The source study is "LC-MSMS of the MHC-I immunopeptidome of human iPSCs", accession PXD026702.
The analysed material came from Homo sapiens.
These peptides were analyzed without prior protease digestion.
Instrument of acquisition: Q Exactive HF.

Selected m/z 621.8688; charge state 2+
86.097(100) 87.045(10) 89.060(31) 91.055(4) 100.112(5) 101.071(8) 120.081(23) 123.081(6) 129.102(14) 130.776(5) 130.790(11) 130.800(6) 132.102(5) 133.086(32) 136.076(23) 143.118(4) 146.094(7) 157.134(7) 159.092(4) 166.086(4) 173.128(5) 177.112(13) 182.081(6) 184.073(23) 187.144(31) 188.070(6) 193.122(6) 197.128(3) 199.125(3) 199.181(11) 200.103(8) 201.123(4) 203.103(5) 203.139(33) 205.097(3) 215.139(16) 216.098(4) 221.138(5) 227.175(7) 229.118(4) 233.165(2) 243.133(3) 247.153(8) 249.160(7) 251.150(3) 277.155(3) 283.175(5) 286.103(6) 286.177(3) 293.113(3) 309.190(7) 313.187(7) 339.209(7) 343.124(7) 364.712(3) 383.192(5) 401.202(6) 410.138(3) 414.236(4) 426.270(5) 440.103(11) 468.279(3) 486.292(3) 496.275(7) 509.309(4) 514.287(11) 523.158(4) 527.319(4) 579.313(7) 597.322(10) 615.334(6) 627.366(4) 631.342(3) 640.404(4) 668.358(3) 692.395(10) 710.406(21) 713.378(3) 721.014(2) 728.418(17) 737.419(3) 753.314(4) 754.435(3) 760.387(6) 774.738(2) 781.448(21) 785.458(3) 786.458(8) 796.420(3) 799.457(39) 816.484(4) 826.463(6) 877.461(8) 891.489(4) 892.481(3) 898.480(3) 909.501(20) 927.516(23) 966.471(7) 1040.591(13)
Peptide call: TLADLTLAQLLA [secure, 99%]
Chemical formula: C56H99N13O18 | Calculated monoisotopic mass: 1241.7231 Da | Error: -0.0 ppm | Explained intensity: 48% | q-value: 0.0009 | Order not shown by the fragments: T1-L2, L11-A12
Fragment assignments:
86.097,imm L/I
799.457,b8
203.139,y2
187.144,a2
927.516,b9
781.448,b8-H2O
710.406,b7-H2O
909.501,b9-H2O
728.418,b7
215.139,b2
1040.591,b10
199.181,LL-CO internal
514.287,b5
597.322,b6-H2O
200.103,AQ internal
101.071,imm Q
227.175,LL internal
496.275,b5-H2O
313.187,LAQ internal
401.202,b4
615.334,b6
383.192,b4-H2O
426.270,y4-H2O
414.236,TLAQ internal
201.123,DL-CO internal
229.118,DL internal
197.128,b2-H2O
486.292,a5
286.177,b3